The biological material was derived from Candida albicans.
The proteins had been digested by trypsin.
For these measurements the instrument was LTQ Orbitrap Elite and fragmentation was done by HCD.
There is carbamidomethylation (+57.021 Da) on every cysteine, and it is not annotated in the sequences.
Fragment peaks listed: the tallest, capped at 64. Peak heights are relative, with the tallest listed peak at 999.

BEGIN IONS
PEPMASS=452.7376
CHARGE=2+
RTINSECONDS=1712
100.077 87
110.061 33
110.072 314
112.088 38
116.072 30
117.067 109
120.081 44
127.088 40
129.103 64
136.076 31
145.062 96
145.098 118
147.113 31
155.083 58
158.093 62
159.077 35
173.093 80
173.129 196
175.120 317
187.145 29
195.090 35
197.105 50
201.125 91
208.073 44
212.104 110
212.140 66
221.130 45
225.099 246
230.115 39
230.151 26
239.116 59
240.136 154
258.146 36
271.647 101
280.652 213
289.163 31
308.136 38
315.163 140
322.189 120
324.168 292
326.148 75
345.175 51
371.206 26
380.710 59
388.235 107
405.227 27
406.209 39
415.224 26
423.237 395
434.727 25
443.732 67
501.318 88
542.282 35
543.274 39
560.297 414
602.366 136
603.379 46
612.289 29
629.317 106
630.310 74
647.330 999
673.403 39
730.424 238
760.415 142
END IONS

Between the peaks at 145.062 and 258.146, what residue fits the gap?
Between the peaks lies a gap of 113.084, matching leucine or isoleucine (L/I), for which the residue mass is 113.084.

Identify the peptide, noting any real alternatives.
GSISHTFR
Confidence: 0.99

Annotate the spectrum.
immonium H	110.07
immonium R-NH3	112.09
a2	117.07
immonium F	120.08
b2	145.06
y1-NH3	158.09
int(SI-CO)	173.13
y1	175.12
int(SH-CO)	197.11
int(SI)	201.13
int(SH)	225.10
a3	230.15
int(HT)	239.12
b3-H2O	240.14
b3	258.15
y4-H2O²⁺	271.65
y4²⁺	280.65
int(SHT-H2O)	308.14
y5-H2O²⁺	315.16
y2	322.19
y5²⁺	324.17
int(SHT)	326.15
b4	345.18
y6²⁺	380.71
y3-H2O	405.23
y3-NH3	406.21
y7-H2O²⁺	415.22
y3	423.24
precursor-H2O²⁺	443.73
y4-H2O	542.28
y4-NH3	543.27
y4	560.30
y5-H2O	629.32
y5	647.33
y6	760.42

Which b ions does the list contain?
b2, b3 and b4.

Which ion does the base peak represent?
For m/z 647.330, the assignment is y5: the last 5 residues (SHTFR), charge 1+.

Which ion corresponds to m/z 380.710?
For m/z 380.710, the assignment is y6²⁺: the last 6 residues (ISHTFR), charge 2+.